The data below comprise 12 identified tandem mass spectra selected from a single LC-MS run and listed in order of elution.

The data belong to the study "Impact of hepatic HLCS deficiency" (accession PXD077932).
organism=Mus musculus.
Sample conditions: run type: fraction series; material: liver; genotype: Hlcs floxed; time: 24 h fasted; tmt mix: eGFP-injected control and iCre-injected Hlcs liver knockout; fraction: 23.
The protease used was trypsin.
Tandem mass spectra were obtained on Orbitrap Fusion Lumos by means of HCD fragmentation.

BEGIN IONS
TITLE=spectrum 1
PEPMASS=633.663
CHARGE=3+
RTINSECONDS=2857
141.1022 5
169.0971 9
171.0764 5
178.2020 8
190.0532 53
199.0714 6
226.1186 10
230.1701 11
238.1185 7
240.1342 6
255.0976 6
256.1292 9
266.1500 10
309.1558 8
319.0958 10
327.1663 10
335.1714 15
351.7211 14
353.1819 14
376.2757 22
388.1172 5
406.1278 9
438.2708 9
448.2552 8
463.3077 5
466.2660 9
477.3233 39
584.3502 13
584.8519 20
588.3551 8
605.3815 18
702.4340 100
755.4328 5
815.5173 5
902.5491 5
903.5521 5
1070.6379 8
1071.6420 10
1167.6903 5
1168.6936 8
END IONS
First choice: (ac)-M(ox)ESPAASPPASLPQTK(tmt)
ID confidence: 99%
PTMs: acetylation on the N-terminus, oxidation on M1 and a TMT 6/10/11-plex tag on K16 | Bonds covered: 11 of 15 | Taxon: Mus musculus | Neutral mass: 1897.967 Da
Ion assignments:
ion	m/z
int. PA-28	141.1022
int. PA	169.0971
b1	190.0532
int. PQ	226.1186
whole tag	230.1701
int. SPA-18	238.1185
int. PAA	240.1342
b2-64	255.0976
int. SPA	256.1292
int. PPA	266.1500
int. PQT-18	309.1558
b2	319.0958
int. PQT	327.1663
y4^2	351.7211
int. ASPP	353.1819
y1	376.2757
b3-18	388.1172
b3	406.1278
int. PPASL	466.2660
y2	477.3233
y9^2	584.3502
y3-17	588.3551
y3	605.3815
y4	702.4340
y5	815.5173
y6	902.5491
y6 13C	903.5521
y8	1070.6379
y8 13C	1071.6420
y9	1167.6903

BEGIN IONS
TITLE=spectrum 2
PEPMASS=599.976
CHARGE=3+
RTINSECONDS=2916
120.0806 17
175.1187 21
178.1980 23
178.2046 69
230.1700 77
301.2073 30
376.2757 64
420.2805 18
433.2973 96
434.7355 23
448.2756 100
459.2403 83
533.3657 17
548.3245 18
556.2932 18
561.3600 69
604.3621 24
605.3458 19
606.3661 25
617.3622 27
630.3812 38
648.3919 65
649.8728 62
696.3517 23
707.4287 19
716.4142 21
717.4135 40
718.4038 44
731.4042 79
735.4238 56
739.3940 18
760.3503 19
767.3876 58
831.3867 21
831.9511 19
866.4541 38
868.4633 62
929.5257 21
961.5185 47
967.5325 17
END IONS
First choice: (tmt)-NDPM(ox)GAVHNIESLR
ID confidence: 99%
PTMs: a TMT 6/10/11-plex tag on the N-terminus and oxidation on M4 | Bonds covered: 8 of 13 | Taxon: Mus musculus | Neutral mass: 1796.906 Da
Ion assignments:
ion	m/z
y1	175.1187
whole tag	230.1700
y7^2	434.7355
b2	459.2403
b3	556.2932
y5	617.3622
b5-64	696.3517
y6	731.4042
b5	760.3503
b6-64	767.3876
b6	831.3867
b7-64	866.4541
y7	868.4633
y8	967.5325

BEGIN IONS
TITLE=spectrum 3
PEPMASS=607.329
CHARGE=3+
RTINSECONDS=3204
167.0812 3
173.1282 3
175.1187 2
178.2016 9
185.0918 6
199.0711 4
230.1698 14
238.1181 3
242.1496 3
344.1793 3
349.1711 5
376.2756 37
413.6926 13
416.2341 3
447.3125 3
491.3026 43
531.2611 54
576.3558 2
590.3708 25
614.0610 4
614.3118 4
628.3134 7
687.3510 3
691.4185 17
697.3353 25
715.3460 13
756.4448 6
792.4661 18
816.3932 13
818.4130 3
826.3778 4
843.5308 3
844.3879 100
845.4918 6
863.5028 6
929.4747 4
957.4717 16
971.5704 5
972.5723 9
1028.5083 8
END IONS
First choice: (tmt)-GEDPSELATTVDK(tmt)
ID confidence: 99%
PTMs: a TMT 6/10/11-plex tag on the N-terminus and a TMT 6/10/11-plex tag on K13 | Bonds covered: 11 of 12 | Taxon: Mus musculus | Neutral mass: 1818.965 Da
Ion assignments:
ion	m/z
int. PS-18	167.0812
int. PS	185.0918
whole tag	230.1698
y1	376.2756
b2	416.2341
y2	491.3026
b3	531.2611
y3	590.3708
b4	628.3134
a5	687.3510
y4	691.4185
b5-18	697.3353
b5	715.3460
y5	792.4661
a6	816.3932
b6-18	826.3778
b6	844.3879
y6-18	845.4918
y6	863.5028
a7	929.4747
b7	957.4717
b8	1028.5083

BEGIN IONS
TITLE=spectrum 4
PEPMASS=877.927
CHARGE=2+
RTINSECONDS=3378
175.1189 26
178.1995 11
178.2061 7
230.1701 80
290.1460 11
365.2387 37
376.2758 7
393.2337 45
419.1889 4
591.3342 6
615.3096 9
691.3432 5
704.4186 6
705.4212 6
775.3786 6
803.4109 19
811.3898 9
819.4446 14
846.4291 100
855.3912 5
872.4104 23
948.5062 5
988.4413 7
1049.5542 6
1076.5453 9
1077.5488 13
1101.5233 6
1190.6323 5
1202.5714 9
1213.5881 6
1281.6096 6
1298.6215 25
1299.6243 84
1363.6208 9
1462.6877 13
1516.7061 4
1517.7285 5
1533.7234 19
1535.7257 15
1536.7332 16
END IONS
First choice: (tmt)-YPTIDQELM(ox)EDR
ID confidence: 99%
PTMs: a TMT 6/10/11-plex tag on the N-terminus and oxidation on M9 | Bonds covered: 8 of 11 | Taxon: Mus musculus | Neutral mass: 1753.839 Da
Ion assignments:
ion	m/z
y1	175.1189
whole tag	230.1701
y2	290.1460
a1	365.2387
b1	393.2337
y3	419.1889
b3	591.3342
y5-64	615.3096
b4	704.4186
b5	819.4446
y7-64	872.4104
b7	1076.5453
y11-64	1298.6215

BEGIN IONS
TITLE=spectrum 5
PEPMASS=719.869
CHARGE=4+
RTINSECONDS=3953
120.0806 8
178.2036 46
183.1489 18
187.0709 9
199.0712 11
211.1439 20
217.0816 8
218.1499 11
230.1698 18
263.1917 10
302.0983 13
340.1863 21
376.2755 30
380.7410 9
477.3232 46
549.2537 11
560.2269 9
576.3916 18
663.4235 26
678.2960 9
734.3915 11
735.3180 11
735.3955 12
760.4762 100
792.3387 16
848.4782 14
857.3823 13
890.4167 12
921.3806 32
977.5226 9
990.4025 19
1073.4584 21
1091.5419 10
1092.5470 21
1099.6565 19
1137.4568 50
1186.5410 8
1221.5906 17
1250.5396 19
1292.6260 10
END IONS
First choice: (tmt)-M(ox)GDEGGESELLGEDLPLEPSVTK(tmt)
ID confidence: 99%
PTMs: a TMT 6/10/11-plex tag on the N-terminus, oxidation on M1 and a TMT 6/10/11-plex tag on K23 | Bonds covered: 13 of 22 | Taxon: Mus musculus | Neutral mass: 2875.447 Da
Ion assignments:
ion	m/z
int. LP-28	183.1489
int. EG	187.0709
int. ES-18	199.0712
int. LP	211.1439
int. ES	217.0816
whole tag	230.1698
int. GDE	302.0983
int. PLE	340.1863
y1	376.2755
y5^2	380.7410
y2	477.3232
b3	549.2537
y3	576.3916
y4	663.4235
b4	678.2960
b5	735.3180
y5	760.4762
b6	792.3387
b7-64	857.3823
b7	921.3806
b8-18	990.4025
b9-64	1073.4584
y8	1099.6565
b9	1137.4568
b10-64	1186.5410
b10	1250.5396

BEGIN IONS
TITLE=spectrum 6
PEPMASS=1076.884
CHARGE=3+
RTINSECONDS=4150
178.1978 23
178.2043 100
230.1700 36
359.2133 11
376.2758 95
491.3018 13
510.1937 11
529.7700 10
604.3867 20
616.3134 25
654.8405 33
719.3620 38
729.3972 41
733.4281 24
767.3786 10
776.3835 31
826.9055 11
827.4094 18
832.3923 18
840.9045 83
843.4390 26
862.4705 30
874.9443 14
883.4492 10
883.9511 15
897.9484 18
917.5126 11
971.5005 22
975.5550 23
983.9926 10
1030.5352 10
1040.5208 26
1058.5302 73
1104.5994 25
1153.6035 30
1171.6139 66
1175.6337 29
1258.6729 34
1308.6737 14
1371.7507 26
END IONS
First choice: (tmt)-EQELNQSIHENEILM(ox)AELEELDK(tmt)
ID confidence: 99%
PTMs: a TMT 6/10/11-plex tag on the N-terminus, oxidation on M15 and a TMT 6/10/11-plex tag on K23 | Bonds covered: 19 of 22 | Taxon: Mus musculus | Neutral mass: 3227.630 Da
Ion assignments:
ion	m/z
whole tag	230.1700
b1	359.2133
y1	376.2758
y2	491.3018
int. HENE	510.1937
y3	604.3867
b3	616.3134
b9^2	654.8405
b10^2	719.3620
b4	729.3972
y4	733.4281
b11-18^2	767.3786
b11^2	776.3835
b12-17^2	832.3923
b12^2	840.9045
b5	843.4390
y5	862.4705
b6	971.5005
y6	975.5550
a7	1030.5352
b7-18	1040.5208
b7	1058.5302
y7	1104.5994
b8-18	1153.6035
b8	1171.6139
y8	1175.6337
y9-64	1258.6729
b9	1308.6737
y10-64	1371.7507

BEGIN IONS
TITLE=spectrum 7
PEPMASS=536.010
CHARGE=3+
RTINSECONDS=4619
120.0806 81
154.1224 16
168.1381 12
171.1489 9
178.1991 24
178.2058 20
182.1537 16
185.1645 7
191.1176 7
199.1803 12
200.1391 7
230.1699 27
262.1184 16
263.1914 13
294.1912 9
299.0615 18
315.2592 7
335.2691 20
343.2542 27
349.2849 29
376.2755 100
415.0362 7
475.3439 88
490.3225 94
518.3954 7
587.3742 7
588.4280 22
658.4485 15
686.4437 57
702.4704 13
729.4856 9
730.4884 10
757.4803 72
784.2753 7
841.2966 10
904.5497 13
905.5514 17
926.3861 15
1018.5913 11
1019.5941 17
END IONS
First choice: (tmt)-LFPVAFNLVK(tmt)
ID confidence: 99%
PTMs: a TMT 6/10/11-plex tag on the N-terminus and a TMT 6/10/11-plex tag on K10 | Bonds covered: 9 of 9 | Taxon: Mus musculus | Neutral mass: 1605.008 Da
Ion assignments:
ion	m/z
imm. F	120.0806
whole tag	230.1699
int. FN	262.1184
a1	315.2592
b1	343.2542
y1	376.2755
y2	475.3439
b2	490.3225
b3	587.3742
y3	588.4280
a4	658.4485
b4	686.4437
y4	702.4704
a5	729.4856
b5	757.4803
b6	904.5497
b7	1018.5913

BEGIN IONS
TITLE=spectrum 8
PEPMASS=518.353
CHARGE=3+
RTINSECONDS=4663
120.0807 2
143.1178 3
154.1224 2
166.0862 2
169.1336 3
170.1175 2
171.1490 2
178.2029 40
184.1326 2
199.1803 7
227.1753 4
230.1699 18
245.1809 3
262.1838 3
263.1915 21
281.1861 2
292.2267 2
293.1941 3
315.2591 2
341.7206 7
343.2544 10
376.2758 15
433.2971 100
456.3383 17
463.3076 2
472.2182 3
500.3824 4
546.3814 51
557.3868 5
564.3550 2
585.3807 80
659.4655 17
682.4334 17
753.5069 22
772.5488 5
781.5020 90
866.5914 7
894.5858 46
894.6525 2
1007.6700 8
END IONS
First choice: (tmt)-LLEPVLLLGK(tmt)
ID confidence: 99%
PTMs: a TMT 6/10/11-plex tag on the N-terminus and a TMT 6/10/11-plex tag on K10 | Bonds covered: 9 of 9 | Taxon: Mus musculus | Neutral mass: 1552.037 Da
Ion assignments:
ion	m/z
int. LL-28	199.1803
int. LL	227.1753
whole tag	230.1699
a1	315.2591
b1	343.2544
y1	376.2758
y2	433.2971
b2	456.3383
y3	546.3814
a3	557.3868
b3	585.3807
y4	659.4655
b4	682.4334
a5	753.5069
y5	772.5488
b5	781.5020
a6	866.5914
b6	894.5858
b7	1007.6700

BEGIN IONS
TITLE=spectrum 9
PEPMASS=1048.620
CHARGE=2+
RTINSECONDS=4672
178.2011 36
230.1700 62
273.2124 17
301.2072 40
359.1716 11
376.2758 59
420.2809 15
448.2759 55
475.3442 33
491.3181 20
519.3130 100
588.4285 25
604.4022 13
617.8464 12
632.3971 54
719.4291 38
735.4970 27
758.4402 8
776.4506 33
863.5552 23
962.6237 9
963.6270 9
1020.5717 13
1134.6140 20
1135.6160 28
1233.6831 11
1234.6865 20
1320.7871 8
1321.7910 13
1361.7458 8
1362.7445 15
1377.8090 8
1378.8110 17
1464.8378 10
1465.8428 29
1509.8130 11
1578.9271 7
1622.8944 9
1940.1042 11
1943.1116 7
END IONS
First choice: (tmt)-AFAISGPFNVQFLVK(tmt)
ID confidence: 99%
PTMs: a TMT 6/10/11-plex tag on the N-terminus and a TMT 6/10/11-plex tag on K15 | Bonds covered: 13 of 14 | Taxon: Mus musculus | Neutral mass: 2095.225 Da
Ion assignments:
ion	m/z
whole tag	230.1700
a1	273.2124
b1	301.2072
int. PFN	359.1716
y1	376.2758
a2	420.2809
b2	448.2759
y2	475.3442
a3	491.3181
b3	519.3130
y3	588.4285
a4	604.4022
b4	632.3971
b5	719.4291
y4	735.4970
b6-18	758.4402
b6	776.4506
y5	863.5552
y6	962.6237
y6 13C	963.6270
b8	1020.5717
b9	1134.6140
b9 13C	1135.6160
b10	1233.6831
y9	1320.7871
y9 13C	1321.7910
b11	1361.7458
y10	1377.8090
y11	1464.8378

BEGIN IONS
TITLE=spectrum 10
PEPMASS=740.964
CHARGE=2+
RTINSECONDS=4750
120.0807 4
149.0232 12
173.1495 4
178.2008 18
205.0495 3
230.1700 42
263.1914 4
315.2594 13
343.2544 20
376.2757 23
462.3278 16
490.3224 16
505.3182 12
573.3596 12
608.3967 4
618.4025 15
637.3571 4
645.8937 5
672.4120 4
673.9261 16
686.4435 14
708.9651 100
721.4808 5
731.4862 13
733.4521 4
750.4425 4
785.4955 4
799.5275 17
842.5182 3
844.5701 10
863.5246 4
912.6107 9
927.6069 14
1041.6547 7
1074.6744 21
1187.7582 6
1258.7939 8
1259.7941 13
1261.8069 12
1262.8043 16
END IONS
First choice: (tmt)-LFM(ox)LLLEK(tmt)
ID confidence: 99%
PTMs: a TMT 6/10/11-plex tag on the N-terminus, oxidation on M3 and a TMT 6/10/11-plex tag on K8 | Bonds covered: 7 of 7 | Taxon: Mus musculus | Neutral mass: 1479.913 Da
Ion assignments:
ion	m/z
imm. F	120.0807
whole tag	230.1700
a1	315.2594
b1	343.2544
y1	376.2757
a2	462.3278
b2	490.3224
y2	505.3182
b3-64	573.3596
y3	618.4025
b3	637.3571
b4-64	686.4435
p-64^2	708.9651
y4	731.4862
b4	750.4425
b5-64	799.5275
y5	844.5701
b5	863.5246
b6-64	912.6107
y6-64	927.6069
b7-64	1041.6547
y7-64	1074.6744

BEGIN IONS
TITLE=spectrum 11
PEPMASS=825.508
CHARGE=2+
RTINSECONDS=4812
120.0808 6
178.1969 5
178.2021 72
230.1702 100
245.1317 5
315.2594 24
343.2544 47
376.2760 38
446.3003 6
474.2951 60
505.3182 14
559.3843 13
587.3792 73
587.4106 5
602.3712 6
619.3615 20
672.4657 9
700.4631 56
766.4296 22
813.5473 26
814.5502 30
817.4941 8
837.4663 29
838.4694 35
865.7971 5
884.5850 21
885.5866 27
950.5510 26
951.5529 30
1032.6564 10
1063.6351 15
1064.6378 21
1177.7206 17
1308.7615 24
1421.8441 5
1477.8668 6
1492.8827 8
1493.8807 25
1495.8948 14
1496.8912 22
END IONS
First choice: (tmt)-LMLILAFNEK(tmt)
ID confidence: 99%
PTMs: a TMT 6/10/11-plex tag on the N-terminus and a TMT 6/10/11-plex tag on K10 | Bonds covered: 9 of 9 | Taxon: Mus musculus | Neutral mass: 1649.001 Da
Ion assignments:
ion	m/z
imm. F	120.0808
whole tag	230.1702
int. ML	245.1317
a1	315.2594
b1	343.2544
y1	376.2760
a2	446.3003
b2	474.2951
y2	505.3182
a3	559.3843
b3	587.3792
y3	619.3615
a4	672.4657
b4	700.4631
y4	766.4296
b5	813.5473
y5	837.4663
b6	884.5850
y6	950.5510
y6 13C	951.5529
y7	1063.6351

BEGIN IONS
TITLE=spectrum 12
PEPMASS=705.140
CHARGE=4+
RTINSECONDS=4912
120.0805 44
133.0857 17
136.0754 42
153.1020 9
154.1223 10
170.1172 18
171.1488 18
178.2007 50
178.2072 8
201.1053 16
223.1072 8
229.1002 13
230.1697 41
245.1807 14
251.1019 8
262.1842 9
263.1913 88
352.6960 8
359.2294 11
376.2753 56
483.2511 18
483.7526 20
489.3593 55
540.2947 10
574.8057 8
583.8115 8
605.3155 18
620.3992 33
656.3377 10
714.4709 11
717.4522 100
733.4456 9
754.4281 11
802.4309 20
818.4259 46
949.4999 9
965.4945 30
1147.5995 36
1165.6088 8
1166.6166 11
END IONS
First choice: (tmt)-VM(ox)EVNFLSYVVMSTAALPMLK(tmt)
ID confidence: 90%
PTMs: a TMT 6/10/11-plex tag on the N-terminus, oxidation on M2 and a TMT 6/10/11-plex tag on K21 | Bonds covered: 8 of 20 | Taxon: Mus musculus | Neutral mass: 2816.531 Da
Ion assignments:
ion	m/z
imm. F	120.0805
imm. Y	136.0754
int. PM-28	201.1053
int. SY-28	223.1072
int. PM	229.1002
whole tag	230.1697
y2^2	245.1807
int. SY	251.1019
y4^2	359.2294
y1	376.2753
y2	489.3593
b3	605.3155
y3	620.3992
y4	717.4522
b5-64	754.4281
b5	818.4259
b6	965.4945
b8-18	1147.5995
b8	1165.6088
b8 13C	1166.6166